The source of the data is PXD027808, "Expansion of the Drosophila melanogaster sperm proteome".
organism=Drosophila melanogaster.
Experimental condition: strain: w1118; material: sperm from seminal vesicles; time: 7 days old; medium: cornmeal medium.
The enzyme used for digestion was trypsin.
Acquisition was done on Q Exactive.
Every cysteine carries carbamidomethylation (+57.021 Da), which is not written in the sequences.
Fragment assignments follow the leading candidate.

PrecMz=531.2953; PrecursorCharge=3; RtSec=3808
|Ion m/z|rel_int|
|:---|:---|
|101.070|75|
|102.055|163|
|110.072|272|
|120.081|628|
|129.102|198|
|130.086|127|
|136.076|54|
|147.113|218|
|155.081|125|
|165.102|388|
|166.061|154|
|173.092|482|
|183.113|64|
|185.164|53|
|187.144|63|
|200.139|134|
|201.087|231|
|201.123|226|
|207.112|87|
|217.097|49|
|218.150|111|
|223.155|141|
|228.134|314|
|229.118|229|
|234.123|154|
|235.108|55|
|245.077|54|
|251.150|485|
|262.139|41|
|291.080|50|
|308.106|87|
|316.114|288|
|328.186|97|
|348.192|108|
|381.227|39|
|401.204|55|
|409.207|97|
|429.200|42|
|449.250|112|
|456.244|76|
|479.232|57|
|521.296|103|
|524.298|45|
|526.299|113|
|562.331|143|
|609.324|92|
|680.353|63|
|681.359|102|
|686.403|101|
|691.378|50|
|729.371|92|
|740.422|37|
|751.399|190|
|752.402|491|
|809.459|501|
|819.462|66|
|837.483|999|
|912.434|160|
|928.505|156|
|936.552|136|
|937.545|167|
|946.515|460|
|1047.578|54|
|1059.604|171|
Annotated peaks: 147.11 -> y1 | 526.30 -> y4 | 837.48 -> y7 | 936.55 -> y8 | 201.09 -> b2 | 316.11 -> b3 | 429.20 -> b4 | 129.10 -> y1-H2O | 130.09 -> y1-NH3 | 1047.58 -> y9-NH3 | 524.30 -> y9-NH3++ | 752.40 -> y13-NH3++ | 173.09 -> a2 | 401.20 -> a4 | 328.19 -> internal DLV | 449.25 -> internal PTLH | 456.24 -> internal DLVQ | 562.33 -> internal PTLHI | 691.38 -> internal PTLHIE | 101.07 -> imm Q | 102.06 -> imm E | 110.07 -> imm H
Proposed sequence: AEDLVQVPTLHIEK - 99%
Mods: none
Formula: C71H118N18O23
Theoretical neutral mass: 1590.8617 Da
Error: +1.5 ppm
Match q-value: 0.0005
Order not fixed by the main ion series: A1-E2, V5-Q6, P8-L10, H11-E13